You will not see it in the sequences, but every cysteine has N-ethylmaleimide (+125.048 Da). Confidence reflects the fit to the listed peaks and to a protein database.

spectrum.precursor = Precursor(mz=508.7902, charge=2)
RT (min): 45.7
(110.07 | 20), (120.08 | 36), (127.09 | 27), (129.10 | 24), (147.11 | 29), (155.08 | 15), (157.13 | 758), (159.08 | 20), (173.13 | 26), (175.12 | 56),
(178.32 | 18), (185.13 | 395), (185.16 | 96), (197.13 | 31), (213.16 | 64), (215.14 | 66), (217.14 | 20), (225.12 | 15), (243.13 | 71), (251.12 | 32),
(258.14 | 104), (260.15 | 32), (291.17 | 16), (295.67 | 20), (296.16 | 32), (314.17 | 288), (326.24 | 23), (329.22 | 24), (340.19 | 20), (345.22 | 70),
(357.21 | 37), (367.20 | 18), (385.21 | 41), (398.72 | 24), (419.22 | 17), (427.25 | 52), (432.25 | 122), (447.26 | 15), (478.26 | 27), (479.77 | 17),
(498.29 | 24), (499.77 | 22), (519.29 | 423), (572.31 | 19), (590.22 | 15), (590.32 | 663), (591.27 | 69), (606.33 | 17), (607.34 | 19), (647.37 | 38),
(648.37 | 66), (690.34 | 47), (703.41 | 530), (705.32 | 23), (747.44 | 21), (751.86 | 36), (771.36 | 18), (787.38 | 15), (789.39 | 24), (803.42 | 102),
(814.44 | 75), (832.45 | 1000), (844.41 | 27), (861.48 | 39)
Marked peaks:
a2	157.13
AS internal	159.08
y1	175.12
b2	185.13
IE-CO internal	215.14
IE-H2O internal	225.12
IE internal	243.13
SGL internal	258.14
y5²⁺	260.15
y6²⁺	295.67
b3-H2O	296.16
b3	314.17
y3	345.22
b4	427.25
y4	432.25
b5	498.29
y5	519.29
y6-H2O	572.31
y6	590.32
y7	703.41
y8-H2O	814.44
y8	832.45
Putative IDs:
* AIELASSGLR 99%
Elemental formula: C43H77N13O15 | Monoisotopic mass: 1015.5662 Da | Mass error: -0.4 ppm | Matched intensity: 79% | Backbone bonds with an ion: 7 of 9 | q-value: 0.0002 | Stretches of unproven order: A1-I2, G8-L9

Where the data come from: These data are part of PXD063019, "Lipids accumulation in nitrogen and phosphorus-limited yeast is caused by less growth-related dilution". The study's record names Yarrowia lipolytica and Rhodotorula toruloides. The sample: strain: IFO0880; material: cells; method: label-free data-dependent acquisition, Orbitrap Fusion Lumos. The digesting enzyme was trypsin. Spectra were acquired by HCD fragmentation.